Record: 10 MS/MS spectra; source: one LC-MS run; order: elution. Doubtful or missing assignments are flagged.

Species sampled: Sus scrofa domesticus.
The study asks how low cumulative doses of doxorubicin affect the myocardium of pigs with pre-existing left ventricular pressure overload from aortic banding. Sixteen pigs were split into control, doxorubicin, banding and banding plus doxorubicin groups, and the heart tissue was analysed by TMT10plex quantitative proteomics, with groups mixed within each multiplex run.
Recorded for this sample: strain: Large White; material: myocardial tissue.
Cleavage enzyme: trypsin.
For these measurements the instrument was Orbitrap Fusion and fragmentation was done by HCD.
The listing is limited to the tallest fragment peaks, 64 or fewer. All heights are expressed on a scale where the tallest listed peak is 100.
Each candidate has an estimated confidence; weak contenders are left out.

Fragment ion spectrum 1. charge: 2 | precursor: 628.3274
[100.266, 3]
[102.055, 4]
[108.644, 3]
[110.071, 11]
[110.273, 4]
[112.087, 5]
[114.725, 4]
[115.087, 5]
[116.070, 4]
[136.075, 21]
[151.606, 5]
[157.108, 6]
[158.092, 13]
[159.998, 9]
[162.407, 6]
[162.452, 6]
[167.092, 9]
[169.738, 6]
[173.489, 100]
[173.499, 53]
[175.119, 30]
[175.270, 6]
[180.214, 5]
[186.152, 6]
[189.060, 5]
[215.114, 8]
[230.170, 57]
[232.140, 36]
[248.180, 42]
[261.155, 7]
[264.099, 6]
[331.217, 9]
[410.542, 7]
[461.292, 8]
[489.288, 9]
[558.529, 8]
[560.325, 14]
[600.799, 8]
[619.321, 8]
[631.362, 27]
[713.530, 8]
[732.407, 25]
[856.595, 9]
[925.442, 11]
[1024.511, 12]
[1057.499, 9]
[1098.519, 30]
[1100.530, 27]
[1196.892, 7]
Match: [TMT6plex]-TGTAATYEGR
Conf.: 0.99
Lower-ranked matches: -
Theoretical neutral mass: 1254.6407 Da
Observed mass: 1254.640 Da
Stretches of unproven order: G2-T3, Y7-E8
Peak assignments: 102.055 -> imm. E; 112.087 -> imm. R-17; 136.075 -> imm. Y; 157.108 -> y1-18; 158.092 -> y1-17; 175.119 -> y1; 215.114 -> y2-17; 230.170 -> cleaved tag; 232.140 -> y2; 331.217 -> b1; 461.292 -> a3; 489.288 -> b3; 560.325 -> b4; 619.321 -> precursor-18^2+; 631.362 -> b5; 732.407 -> b6; 925.442 -> y9; 1024.511 -> b8

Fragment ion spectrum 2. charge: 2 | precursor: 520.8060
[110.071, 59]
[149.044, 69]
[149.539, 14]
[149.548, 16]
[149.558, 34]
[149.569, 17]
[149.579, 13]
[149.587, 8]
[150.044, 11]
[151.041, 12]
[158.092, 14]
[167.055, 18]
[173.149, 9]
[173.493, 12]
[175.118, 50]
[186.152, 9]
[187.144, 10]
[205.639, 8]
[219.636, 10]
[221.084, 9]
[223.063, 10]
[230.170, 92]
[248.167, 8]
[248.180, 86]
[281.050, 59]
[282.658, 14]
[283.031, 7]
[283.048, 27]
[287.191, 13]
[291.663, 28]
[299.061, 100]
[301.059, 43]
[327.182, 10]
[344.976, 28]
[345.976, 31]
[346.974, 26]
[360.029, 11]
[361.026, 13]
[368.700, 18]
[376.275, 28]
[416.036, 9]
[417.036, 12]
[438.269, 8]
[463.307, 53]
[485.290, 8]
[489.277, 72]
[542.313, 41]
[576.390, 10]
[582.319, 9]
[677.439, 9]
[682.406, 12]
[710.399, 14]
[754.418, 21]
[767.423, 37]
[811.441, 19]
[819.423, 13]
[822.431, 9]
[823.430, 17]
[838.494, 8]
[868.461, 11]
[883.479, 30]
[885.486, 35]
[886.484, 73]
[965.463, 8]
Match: [TMT6plex]-GPTGPAGVR
Conf.: 0.90
Lower-ranked matches: -
Theoretical neutral mass: 1039.5977 Da
Observed mass: 1039.597 Da
Stretches of unproven order: P2-T3, P5-A6
Peak assignments: 158.092 -> y1-17; 175.118 -> y1; 230.170 -> cleaved tag; 287.191 -> b1; 485.290 -> b3; 542.313 -> b4; 682.406 -> a6; 710.399 -> b6; 754.418 -> y8; 767.423 -> b7

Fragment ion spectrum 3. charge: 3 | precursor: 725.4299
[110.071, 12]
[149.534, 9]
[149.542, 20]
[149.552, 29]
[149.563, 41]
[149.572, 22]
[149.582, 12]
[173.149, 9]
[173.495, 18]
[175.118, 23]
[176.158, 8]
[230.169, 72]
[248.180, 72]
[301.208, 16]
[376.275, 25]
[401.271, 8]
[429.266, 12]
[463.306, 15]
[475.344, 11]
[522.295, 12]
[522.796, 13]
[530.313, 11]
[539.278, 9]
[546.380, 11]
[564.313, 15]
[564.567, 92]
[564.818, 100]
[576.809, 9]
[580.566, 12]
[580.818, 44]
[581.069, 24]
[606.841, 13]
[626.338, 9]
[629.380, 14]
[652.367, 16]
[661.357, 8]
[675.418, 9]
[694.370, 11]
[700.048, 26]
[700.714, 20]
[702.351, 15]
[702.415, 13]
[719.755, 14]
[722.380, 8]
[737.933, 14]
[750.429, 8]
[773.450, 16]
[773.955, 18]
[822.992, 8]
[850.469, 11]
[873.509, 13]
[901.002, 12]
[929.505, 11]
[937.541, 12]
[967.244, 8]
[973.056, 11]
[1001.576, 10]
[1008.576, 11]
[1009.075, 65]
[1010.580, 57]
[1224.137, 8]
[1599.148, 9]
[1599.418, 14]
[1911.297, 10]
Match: [TMT6plex]-AQTVAAGQGK[TMT6plex]EEAVK[TMT6plex]
Conf.: 0.99
Lower-ranked matches: -
Theoretical neutral mass: 2173.2675 Da
Observed mass: 2173.268 Da
Stretches of unproven order: G7-E11
Peak assignments: 230.169 -> cleaved tag; 301.208 -> b1; 376.275 -> y1; 401.271 -> a2; 429.266 -> b2; 475.344 -> y2; 530.313 -> b3; 546.380 -> y3; 629.380 -> b4; 675.418 -> y4; 702.415 -> y9^2+; 719.755 -> precursor-17^3+; 737.933 -> y10^2+; 750.429 -> b11^2+; 773.450 -> y11^2+; 773.955 -> y11^2+ isotope; 822.992 -> y12^2+; 850.469 -> b13^2+; 873.509 -> y13^2+; 937.541 -> y14^2+

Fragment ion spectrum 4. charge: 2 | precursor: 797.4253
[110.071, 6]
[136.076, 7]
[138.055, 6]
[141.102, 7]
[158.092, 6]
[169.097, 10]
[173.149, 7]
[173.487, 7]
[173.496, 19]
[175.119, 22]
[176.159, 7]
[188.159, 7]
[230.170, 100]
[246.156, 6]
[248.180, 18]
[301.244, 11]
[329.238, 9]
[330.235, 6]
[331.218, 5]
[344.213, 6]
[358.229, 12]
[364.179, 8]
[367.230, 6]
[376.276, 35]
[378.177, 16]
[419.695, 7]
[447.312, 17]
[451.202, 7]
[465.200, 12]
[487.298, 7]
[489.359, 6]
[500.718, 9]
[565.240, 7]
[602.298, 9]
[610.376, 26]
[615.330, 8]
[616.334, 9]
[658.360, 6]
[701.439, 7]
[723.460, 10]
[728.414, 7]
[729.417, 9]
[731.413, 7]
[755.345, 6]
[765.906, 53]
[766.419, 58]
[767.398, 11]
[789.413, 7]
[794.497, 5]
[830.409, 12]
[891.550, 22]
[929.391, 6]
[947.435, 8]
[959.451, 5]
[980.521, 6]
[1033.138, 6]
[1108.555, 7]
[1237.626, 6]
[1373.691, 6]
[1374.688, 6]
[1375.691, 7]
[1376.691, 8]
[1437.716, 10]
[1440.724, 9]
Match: [TMT6plex]-QQELYSELQAR
Conf.: 0.90
Lower-ranked matches: -
Theoretical neutral mass: 1592.8361 Da
Observed mass: 1592.836 Da
Stretches of unproven order: Y5-S6, L8-Q9
Peak assignments: 136.076 -> imm. Y; 158.092 -> y1-17; 175.119 -> y1; 230.170 -> cleaved tag; 246.156 -> y2; 330.235 -> a1; 358.229 -> b1; 487.298 -> y4; 615.330 -> b3; 616.334 -> y5; 728.414 -> b4; 1108.555 -> y9

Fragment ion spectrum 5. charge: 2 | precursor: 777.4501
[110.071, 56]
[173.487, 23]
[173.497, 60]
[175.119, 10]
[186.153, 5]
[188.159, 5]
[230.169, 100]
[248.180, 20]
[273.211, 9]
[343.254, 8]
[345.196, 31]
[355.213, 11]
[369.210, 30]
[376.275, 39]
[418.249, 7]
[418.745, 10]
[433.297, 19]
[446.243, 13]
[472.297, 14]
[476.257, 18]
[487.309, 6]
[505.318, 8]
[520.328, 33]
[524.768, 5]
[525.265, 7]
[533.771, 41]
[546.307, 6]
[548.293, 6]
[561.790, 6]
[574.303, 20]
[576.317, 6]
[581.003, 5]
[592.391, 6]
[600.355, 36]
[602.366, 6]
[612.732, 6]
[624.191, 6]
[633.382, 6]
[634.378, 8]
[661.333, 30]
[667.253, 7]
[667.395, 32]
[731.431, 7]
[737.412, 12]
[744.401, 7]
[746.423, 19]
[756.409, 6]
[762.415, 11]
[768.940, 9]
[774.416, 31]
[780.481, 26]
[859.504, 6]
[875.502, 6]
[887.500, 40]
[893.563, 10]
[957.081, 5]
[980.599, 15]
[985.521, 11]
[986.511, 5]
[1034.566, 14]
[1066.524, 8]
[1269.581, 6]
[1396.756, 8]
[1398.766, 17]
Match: [TMT6plex]-DTQSIIFSGK[TMT6plex]
Conf.: 0.50
Lower-ranked matches: [TMT6plex]-DTQSILFSGK[TMT6plex] (confidence 0.50)
Observed mass: 1552.886 Da
Peak assignments, taking the likeliest candidate: 230.169 -> cleaved tag; 345.196 -> b1; 376.275 -> y1; 418.249 -> a2; 433.297 -> y2; 446.243 -> b2; 520.328 -> y3; 546.307 -> a3; 574.303 -> b3; 661.333 -> b4; 667.395 -> y4; 746.423 -> a5; 756.409 -> b5-18; 768.940 -> precursor-17^2+; 774.416 -> b5; 780.481 -> y5; 859.504 -> a6; 887.500 -> b6; 893.563 -> y6; 980.599 -> y7; 1034.566 -> b7
Further peaks fit a co-eluting peptide: [TMT6plex]-LEQHVDDLEGSLEQEK[TMT6plex] [z=3] - 472.297 -> b2; 505.318 -> y2; 600.355 -> b3; 737.412 -> b4; 762.415 -> y4; 875.502 -> y5

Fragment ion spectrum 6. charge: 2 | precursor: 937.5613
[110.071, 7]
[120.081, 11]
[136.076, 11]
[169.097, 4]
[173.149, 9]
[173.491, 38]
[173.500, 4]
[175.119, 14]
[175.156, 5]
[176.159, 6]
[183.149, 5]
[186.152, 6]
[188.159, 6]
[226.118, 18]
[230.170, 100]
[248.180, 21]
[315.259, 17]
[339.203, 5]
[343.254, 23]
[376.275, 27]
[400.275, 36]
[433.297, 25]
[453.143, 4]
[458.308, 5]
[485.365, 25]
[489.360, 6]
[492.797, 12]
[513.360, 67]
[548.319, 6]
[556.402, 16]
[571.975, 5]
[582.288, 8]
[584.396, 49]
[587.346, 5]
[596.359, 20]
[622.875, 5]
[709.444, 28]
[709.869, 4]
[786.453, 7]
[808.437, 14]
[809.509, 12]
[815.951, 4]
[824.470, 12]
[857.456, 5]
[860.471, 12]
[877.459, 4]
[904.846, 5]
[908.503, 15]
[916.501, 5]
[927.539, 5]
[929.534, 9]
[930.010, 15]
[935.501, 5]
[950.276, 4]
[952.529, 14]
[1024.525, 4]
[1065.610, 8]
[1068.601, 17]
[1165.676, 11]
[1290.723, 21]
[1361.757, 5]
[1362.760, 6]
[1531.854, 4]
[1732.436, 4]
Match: [TMT6plex]-LGLAPQIQDLYGK[TMT6plex]
Conf.: 0.99
Lower-ranked matches: -
Theoretical neutral mass: 1873.1079 Da
Observed mass: 1873.108 Da
Stretches of unproven order: P5-Q6
Peak assignments: 136.076 -> imm. Y; 169.097 -> internal AP; 226.118 -> internal PQ; 230.170 -> cleaved tag; 315.259 -> a1; 339.203 -> internal PQI; 343.254 -> b1; 376.275 -> y1; 400.275 -> b2; 433.297 -> y2; 485.365 -> a3; 513.360 -> b3; 556.402 -> a4; 582.288 -> internal PQIQD; 584.396 -> b4; 596.359 -> y3; 709.444 -> y4; 809.509 -> b6; 824.470 -> y5; 935.501 -> y6-17; 952.529 -> y6; 1065.610 -> y7; 1165.676 -> b9; 1290.723 -> y9; 1361.757 -> y10; 1362.760 -> y10 isotope; 1531.854 -> y12

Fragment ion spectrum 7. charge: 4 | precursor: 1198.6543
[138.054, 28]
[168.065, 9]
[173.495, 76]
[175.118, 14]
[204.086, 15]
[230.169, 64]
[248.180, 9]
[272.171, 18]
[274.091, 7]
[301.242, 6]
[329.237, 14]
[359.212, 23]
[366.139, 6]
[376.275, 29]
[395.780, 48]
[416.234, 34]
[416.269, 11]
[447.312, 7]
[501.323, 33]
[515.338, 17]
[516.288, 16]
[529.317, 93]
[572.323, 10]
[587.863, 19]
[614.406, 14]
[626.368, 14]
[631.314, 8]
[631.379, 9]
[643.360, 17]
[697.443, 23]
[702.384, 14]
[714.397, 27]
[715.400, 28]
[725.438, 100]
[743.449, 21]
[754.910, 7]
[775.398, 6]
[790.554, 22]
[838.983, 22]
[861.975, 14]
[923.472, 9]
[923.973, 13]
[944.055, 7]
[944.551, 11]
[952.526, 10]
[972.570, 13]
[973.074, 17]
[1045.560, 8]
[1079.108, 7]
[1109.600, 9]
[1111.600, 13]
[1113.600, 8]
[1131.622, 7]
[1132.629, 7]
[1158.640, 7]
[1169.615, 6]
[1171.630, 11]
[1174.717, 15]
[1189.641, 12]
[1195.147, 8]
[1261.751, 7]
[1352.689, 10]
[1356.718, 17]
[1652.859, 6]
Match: [TMT6plex]-EGIPVPPPDTSK[TMT6plex]PLGPDDAIDALSLDLTC[Carbamidomethyl]SSPTADGK[TMT6plex]K[TMT6plex]
Conf.: 0.90
Lower-ranked matches: -
Theoretical neutral mass: 4790.5711 Da
Observed mass: 4790.588 Da
Stretches of unproven order: P6-D9, T10-K12, P13-L14, P16-A19, I20-D21, A22-D26, L27-T28, C29-S30, P32-D35, G36-K37
Peak assignments: 230.169 -> cleaved tag; 359.212 -> b1; 376.275 -> y1; 395.780 -> y3^2+; 416.234 -> b2; 501.323 -> a3; 529.317 -> b3; 587.863 -> y7^2+; 626.368 -> b4; 631.379 -> y8^2+; 697.443 -> a5; 725.438 -> b5; 754.910 -> y10^2+; 790.554 -> y3; 838.983 -> b12^2+; 861.975 -> y12^2+; 944.055 -> b14^2+; 944.551 -> b14^2+ isotope; 972.570 -> b15^2+; 973.074 -> b15^2+ isotope; 1111.600 -> y17^2+; 1131.622 -> b9; 1132.629 -> b9 isotope; 1171.630 -> b19^2+; 1174.717 -> y7; 1261.751 -> y8
Further peaks fit a co-eluting peptide: [TMT6plex]-VSVVEPGNFIVATSLYSPER [z=2] - 175.118 -> y1; 416.269 -> b2; 515.338 -> b3; 614.406 -> b4; 743.449 -> b5; 1158.640 -> b9

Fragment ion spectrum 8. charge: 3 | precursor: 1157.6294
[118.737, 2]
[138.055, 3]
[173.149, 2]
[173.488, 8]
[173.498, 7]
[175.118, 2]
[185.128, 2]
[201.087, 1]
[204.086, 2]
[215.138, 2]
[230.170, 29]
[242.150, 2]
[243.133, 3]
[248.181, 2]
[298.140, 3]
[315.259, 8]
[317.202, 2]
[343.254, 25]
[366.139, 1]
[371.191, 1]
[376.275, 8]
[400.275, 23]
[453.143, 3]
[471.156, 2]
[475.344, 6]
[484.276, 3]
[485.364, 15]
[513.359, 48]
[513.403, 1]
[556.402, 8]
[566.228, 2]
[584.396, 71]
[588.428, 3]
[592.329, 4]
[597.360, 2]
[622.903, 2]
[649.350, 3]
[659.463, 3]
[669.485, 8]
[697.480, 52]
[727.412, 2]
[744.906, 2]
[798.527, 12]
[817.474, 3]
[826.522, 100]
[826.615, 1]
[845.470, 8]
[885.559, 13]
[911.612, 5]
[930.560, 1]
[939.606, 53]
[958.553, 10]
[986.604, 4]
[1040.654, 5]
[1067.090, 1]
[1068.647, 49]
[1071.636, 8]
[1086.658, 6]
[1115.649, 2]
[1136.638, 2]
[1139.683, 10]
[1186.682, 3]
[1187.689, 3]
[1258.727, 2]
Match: [TMT6plex]-SFQGPVLIGSSQGGVNIEDVAAETPEAIVK[TMT6plex]
Conf.: 0.90
Lower-ranked matches: -
Theoretical neutral mass: 3469.8710 Da
Observed mass: 3469.866 Da
Stretches of unproven order: F2-Q3, P5-V6, G9-A21, P25-E26
Peak assignments: 230.170 -> cleaved tag; 317.202 -> b1; 376.275 -> y1; 475.344 -> y2; 588.428 -> y3; 592.329 -> b3; 649.350 -> b4; 659.463 -> y4; 727.412 -> y12-18^2+; 817.474 -> a6; 845.470 -> b6; 885.559 -> y6; 930.560 -> a7; 958.553 -> b7; 986.604 -> y7; 1071.636 -> b8; 1115.649 -> y8; 1186.682 -> y9; 1187.689 -> y9 isotope

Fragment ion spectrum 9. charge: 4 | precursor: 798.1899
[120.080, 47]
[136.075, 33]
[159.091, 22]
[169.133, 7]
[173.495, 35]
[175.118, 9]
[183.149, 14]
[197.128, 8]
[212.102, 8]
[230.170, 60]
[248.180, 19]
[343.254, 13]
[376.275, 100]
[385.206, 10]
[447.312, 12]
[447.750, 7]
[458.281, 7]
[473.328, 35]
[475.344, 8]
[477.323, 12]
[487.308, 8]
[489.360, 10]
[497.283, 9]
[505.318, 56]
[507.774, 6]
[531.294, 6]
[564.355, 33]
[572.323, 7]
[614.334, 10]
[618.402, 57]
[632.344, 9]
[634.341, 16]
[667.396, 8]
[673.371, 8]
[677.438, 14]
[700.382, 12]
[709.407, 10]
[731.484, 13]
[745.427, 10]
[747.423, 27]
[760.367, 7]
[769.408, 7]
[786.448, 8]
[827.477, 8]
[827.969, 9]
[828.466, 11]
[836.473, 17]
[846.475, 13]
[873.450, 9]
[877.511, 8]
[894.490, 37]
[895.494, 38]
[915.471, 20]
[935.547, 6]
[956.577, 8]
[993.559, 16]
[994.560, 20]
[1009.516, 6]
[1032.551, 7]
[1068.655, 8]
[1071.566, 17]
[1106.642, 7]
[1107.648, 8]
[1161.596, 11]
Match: [TMT6plex]-IDNQSQPLGNK[TMT6plex]VEMEIVSMLEK[TMT6plex]
Conf.: 0.99
Lower-ranked matches: -
Theoretical neutral mass: 3188.7394 Da
Observed mass: 3188.730 Da
Stretches of unproven order: S5-Q6, P7-E15, S18-M19
Peak assignments: 230.170 -> cleaved tag; 343.254 -> b1; 376.275 -> y1; 458.281 -> b2; 487.308 -> y2-18; 505.318 -> y2; 572.323 -> b3; 618.402 -> y3; 700.382 -> b4; 769.408 -> b5-18; 836.473 -> y5; 915.471 -> b6; 935.547 -> y6; 1071.566 -> b15^2+

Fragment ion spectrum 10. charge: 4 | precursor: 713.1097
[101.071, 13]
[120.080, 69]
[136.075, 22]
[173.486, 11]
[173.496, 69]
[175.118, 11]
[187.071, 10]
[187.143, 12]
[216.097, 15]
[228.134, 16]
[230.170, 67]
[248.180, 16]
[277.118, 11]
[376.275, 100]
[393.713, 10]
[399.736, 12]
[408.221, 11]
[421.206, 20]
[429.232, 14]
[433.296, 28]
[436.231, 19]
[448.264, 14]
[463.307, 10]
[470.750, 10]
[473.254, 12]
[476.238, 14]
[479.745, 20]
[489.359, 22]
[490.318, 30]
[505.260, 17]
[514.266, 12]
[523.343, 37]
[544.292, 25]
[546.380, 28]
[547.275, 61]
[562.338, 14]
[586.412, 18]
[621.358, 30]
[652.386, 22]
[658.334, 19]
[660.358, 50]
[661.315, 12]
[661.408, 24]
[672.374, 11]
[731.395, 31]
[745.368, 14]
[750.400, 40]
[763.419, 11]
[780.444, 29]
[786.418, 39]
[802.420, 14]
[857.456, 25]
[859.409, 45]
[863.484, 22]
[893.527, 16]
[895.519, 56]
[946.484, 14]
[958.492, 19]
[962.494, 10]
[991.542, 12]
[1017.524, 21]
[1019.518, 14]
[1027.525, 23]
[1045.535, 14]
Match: [TMT6plex]-ADGANSNVFSMFEQTQIQEFK[TMT6plex]
Conf.: 0.99
Lower-ranked matches: -
Theoretical neutral mass: 2848.4107 Da
Observed mass: 2848.410 Da
Stretches of unproven order: A1-G3, F9-Q16
Peak assignments: 101.071 -> imm. Q; 120.080 -> imm. F; 230.170 -> cleaved tag; 376.275 -> y1; 473.254 -> b3; 523.343 -> y2; 544.292 -> b4; 652.386 -> y3; 658.334 -> b5; 745.368 -> b6; 763.419 -> y4-17; 780.444 -> y4; 859.409 -> b7; 893.527 -> y5; 946.484 -> y13^2+